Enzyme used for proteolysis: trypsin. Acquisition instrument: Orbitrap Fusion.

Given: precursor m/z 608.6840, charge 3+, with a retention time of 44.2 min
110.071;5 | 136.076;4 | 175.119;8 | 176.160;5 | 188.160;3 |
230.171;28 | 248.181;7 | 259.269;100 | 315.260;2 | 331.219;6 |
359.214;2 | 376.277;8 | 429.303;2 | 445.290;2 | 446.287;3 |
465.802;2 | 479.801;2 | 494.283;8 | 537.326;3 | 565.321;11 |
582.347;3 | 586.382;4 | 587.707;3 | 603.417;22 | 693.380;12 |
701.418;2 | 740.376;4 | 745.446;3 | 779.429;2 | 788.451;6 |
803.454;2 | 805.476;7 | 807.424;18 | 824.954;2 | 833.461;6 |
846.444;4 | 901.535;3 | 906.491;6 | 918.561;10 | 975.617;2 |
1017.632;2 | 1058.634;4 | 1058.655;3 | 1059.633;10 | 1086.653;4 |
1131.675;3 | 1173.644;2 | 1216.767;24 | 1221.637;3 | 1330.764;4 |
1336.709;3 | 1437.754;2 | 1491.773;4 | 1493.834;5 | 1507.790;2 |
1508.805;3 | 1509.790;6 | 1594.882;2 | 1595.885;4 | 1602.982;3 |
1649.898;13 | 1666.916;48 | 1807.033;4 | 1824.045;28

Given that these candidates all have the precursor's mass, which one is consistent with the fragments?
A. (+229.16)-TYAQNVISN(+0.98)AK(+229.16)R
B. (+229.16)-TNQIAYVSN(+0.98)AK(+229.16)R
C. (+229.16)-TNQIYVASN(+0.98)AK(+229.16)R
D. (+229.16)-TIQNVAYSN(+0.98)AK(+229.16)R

A = (+229.16)-TYAQNVISN(+0.98)AK(+229.16)R.

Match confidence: 99%
Matched peaks: 1824.05 [prec], 230.17 [whole tag], 603.42 [y(3)], 807.42 [b(5)], 693.38 [b(4)], 565.32 [b(3)], 918.56 [y(6)], 494.28 [b(2)], 175.12 [y(1)], 805.48 [y(5)], 788.45 [y(5)-NH3], 906.49 [b(6)], 331.22 [b(1)], 1493.83 [y(11)], 1330.76 [y(10)], 136.08 [Imm-Y], 1131.68 [y(8)], 901.54 [y(6)-NH3], 537.33 [a(3)], 1221.64 [b(9)], 1017.63 [y(7)], 779.43 [a(5)], 701.42 [y(4)-NH3]